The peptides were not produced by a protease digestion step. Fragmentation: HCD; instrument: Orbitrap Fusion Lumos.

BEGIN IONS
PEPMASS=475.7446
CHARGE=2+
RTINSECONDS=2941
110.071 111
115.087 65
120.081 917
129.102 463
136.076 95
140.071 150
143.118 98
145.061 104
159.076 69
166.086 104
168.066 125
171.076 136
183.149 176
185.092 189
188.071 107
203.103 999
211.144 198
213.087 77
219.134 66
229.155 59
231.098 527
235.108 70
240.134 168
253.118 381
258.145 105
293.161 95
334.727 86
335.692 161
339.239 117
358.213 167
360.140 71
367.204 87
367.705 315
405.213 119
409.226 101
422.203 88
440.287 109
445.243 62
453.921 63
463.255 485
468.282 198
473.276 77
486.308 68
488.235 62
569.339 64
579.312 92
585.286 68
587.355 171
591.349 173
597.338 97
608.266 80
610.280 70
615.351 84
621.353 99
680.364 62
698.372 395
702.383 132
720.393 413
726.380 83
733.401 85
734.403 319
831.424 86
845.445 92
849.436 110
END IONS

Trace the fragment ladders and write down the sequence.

The precursor ion (m/z 475.7446, charge 2+) has a neutral mass of 949.475 Da.

y series, C-terminal residue first, counted from water plus a proton (19.018):
y2 253.118: +234.100 = possibly A + Y, or F + S, or H + P (order not shown)
y4 463.255: +210.137 = possibly L/I + P (order not shown)
y5 591.349: +128.094 = K
y6 720.393: +129.044 = E
y7 849.436: +129.043 = E
The last y ion falls 101.05 short of MH+, which corresponds to T

b-ion ladder, read starting at the N-terminus, from a single proton (1.007):
b2 231.098: +230.091 = possibly E + T, or M + V (order not shown)
b3 360.140: +129.042 = E
b4 488.235: +128.095 = K
b5 585.286: +97.051 = P
b6 698.372: +113.086 = L/I
b7 845.445: +147.073 = F
Delta (MH+ - H2O - last b): 87.03 = S

So the match is TEEKPIFS, and its mass works out to 949.476 Da. These steps cannot tell L from I.

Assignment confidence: secure, 99%
Fragment ions: 253.12 y2; 463.26 y4; 591.35 y5; 720.39 y6; 849.44 y7; 231.10 b2; 360.14 b3; 488.24 b4; 585.29 b5; 698.37 b6; 845.45 b7; 235.11 y2-H2O; 445.24 y4-H2O; 702.38 y6-H2O; 831.42 y7-H2O; 213.09 b2-H2O; 680.36 b6-H2O; 203.10 a2; 183.15 internal-PI-CO; 211.14 internal-PI; 240.13 internal-EK-H2O; 258.15 internal-EK; 339.24 internal-KPI; 358.21 internal-PIF; 468.28 internal-EKPI; 486.31 internal-KPIF; 120.08 F immonium